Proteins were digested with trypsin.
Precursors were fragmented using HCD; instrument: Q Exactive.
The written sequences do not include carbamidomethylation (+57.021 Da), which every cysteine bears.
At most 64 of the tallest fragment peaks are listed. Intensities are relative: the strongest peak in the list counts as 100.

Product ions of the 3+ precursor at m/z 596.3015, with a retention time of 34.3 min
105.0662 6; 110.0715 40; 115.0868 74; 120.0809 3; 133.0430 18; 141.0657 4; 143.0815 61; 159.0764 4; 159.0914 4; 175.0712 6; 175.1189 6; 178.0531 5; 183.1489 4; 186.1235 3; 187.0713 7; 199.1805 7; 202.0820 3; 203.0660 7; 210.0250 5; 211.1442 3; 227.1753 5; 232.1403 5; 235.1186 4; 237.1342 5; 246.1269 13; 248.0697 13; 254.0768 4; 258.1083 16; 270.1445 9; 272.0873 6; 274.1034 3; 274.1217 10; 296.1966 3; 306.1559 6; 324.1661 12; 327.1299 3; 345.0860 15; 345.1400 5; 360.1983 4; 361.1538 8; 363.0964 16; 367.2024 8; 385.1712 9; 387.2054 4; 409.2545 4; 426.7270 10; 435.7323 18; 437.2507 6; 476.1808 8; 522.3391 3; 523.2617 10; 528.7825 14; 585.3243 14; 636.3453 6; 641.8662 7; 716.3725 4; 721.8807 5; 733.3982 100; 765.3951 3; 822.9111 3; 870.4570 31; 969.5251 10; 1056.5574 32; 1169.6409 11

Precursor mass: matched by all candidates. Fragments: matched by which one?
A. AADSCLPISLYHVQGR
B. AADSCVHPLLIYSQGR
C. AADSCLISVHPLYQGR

Candidate C.

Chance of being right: 0.99
Interpreted peaks:
110.0715	H immonium
115.0868	a2+
133.0430	C(cam) immonium
143.0815	b2+
159.0764	int(AD-CO)
175.0712	int(DS-CO)
175.1189	y1+
183.1489	int(PL-CO)
187.0713	int(AD)
199.1805	int(LI-CO)
203.0660	int(DS)
211.1442	int(PL)
227.1753	int(LI)
232.1403	y2+
235.1186	int(HP)
237.1342	int(VH)
246.1269	int(CL-CO)
248.0697	int(SC)
258.1083	b3+
274.1034	int(ADS)
274.1217	int(CL)
306.1559	int(SVH-H2O)
324.1661	int(SVH)
327.1299	b4-H2O+
345.0860	int(DSC-H2O)
345.1400	b4+
360.1983	y3+
361.1538	int(SCL)
363.0964	int(DSC)
367.2024	y6++
387.2054	int(CLI)
435.7323	y7++
437.2507	int(ISVH)
476.1808	int(DSCL)
523.2617	y4+
528.7825	y9++
585.3243	y10++
636.3453	y5+
641.8662	y11++
716.3725	y6-NH3+
721.8807	y12++
733.3982	y6+
765.3951	y13++
822.9111	y14++
870.4570	y7+
969.5251	y8+
1056.5574	y9+
1169.6409	y10+